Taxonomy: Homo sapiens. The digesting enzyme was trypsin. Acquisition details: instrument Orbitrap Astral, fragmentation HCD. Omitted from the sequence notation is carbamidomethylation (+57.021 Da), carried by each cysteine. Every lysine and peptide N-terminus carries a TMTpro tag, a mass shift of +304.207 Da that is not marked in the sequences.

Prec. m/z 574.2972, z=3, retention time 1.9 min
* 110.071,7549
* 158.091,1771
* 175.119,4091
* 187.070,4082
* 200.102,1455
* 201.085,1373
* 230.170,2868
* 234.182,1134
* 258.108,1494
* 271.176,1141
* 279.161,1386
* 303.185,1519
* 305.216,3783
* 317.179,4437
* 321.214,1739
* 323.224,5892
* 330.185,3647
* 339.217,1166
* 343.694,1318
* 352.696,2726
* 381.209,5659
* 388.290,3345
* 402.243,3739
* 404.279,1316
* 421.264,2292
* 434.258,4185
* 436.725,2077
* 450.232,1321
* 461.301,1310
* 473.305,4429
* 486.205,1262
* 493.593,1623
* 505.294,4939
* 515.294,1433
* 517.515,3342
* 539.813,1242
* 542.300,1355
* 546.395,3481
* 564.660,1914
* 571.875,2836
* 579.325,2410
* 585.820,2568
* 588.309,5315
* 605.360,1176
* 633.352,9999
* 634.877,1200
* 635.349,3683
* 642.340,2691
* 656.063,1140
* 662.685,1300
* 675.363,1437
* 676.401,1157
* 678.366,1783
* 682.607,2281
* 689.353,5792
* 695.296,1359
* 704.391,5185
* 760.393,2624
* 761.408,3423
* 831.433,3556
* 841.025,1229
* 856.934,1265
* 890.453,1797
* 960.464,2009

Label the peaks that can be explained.
175.119 [y1 +R], 402.243 [y4 +GGL], 588.309 [y6 +GE], 689.353 [y7 +T], 760.393 [y8 +A], 831.433 [y9 +A], 960.464 [y10 +E], 434.258 [b1 +E], 505.294 [b2 +A], 633.352 [b3 +Q], 704.391 [b4 +A], 761.408 [b5 +G], 890.453 [b6 +E], 158.091 [y1-NH3], 271.176 [y2-NH3], 605.360 [a3], 258.108 [internal AGE], 305.216 [whole tag]

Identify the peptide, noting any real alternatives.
{"EAQAGEAATGEGGLR": "99%"}

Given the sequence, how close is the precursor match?
The m/z calculates to 574.2977, so the error is -0.8 ppm.

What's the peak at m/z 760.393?
m/z: 760.393 | Ion: y8 | Description: the last 8 residues (ATGEGGLR), charge 1+

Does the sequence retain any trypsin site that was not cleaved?
The peptide contains none.